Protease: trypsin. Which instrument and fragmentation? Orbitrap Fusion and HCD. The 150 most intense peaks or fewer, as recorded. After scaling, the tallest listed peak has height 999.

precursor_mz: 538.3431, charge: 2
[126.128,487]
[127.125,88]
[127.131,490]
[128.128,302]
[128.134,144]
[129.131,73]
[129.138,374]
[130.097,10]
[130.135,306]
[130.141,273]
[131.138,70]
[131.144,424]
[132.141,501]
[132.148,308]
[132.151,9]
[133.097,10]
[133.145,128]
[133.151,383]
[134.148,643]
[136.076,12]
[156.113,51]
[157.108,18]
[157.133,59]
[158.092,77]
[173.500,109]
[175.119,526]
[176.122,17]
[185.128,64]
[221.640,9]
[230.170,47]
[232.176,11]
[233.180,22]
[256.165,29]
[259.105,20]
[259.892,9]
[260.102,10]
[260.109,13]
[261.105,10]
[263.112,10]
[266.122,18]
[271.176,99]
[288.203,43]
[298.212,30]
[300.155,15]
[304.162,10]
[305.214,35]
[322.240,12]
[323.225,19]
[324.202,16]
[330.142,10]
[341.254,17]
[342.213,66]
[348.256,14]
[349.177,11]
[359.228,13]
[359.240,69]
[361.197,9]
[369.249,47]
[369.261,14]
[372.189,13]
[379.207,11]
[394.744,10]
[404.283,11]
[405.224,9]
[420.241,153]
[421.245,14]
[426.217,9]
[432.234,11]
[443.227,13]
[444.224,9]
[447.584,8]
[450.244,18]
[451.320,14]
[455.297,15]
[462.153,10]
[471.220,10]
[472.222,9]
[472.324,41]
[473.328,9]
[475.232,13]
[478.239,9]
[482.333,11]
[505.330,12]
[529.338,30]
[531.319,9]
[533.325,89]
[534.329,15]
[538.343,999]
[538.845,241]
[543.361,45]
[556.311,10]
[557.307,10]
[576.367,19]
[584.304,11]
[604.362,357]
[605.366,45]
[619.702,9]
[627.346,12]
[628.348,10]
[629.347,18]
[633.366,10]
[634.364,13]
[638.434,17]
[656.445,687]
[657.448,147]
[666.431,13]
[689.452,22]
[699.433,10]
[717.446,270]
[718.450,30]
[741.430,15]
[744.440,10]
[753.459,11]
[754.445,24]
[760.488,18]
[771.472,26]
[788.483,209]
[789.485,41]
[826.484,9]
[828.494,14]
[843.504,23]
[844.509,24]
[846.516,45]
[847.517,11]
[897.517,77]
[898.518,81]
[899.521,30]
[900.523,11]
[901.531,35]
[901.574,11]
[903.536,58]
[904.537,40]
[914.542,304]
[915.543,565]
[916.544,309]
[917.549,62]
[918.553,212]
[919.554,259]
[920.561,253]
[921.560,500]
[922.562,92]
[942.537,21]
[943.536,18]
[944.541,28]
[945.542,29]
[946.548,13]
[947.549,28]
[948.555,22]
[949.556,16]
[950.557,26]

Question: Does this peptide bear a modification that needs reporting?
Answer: Yes; a TMTpro tag on the N-terminus.

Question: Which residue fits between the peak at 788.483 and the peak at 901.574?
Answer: The match is leucine or isoleucine (L/I): gap 113.091, residue mass 113.084.

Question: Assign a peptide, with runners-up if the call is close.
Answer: (tmtpro)-DLALAIR [85%]; or (tmtpro)-DLAIAIR [15%]

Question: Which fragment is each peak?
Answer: y1 = 175.119; y2 = 288.203; y3 = 359.240; y4 = 472.324; y5 = 543.361; y6 = 656.445; b1 = 420.241; b2 = 533.325; b3 = 604.362; b4 = 717.446; b5 = 788.483; b6 = 901.574; y1-H2O = 157.108; y1-NH3 = 158.092; y2-NH3 = 271.176; y3-NH3 = 342.213; y4-NH3 = 455.297; b4-H2O = 699.433; a2 = 505.330; a3 = 576.367; a4 = 689.452; a5 = 760.488; prec-H2O(2+) = 529.338; prec(2+) = 538.343; int(LA-CO) = 157.133; int(LA) = 185.128; int(ALA) = 256.165; int(LAL) = 298.212; int(LALA) = 369.249; tag ion = 305.214; reporter ion = 126.128; reporter ion = 127.125; reporter ion = 127.131; reporter ion = 128.128; reporter ion = 128.134; reporter ion = 129.131; reporter ion = 129.138; reporter ion = 130.135; reporter ion = 130.141; reporter ion = 131.138; reporter ion = 131.144; reporter ion = 132.141; reporter ion = 132.148; reporter ion = 132.151; reporter ion = 133.145; reporter ion = 133.151; reporter ion = 134.148; y1 13C = 176.122; b1 13C = 421.245; y4 13C = 473.328; b2 13C = 534.329; prec(2+) 13C = 538.845; b3 13C = 605.366; y6 13C = 657.448; b4 13C = 718.450; b5 13C = 789.485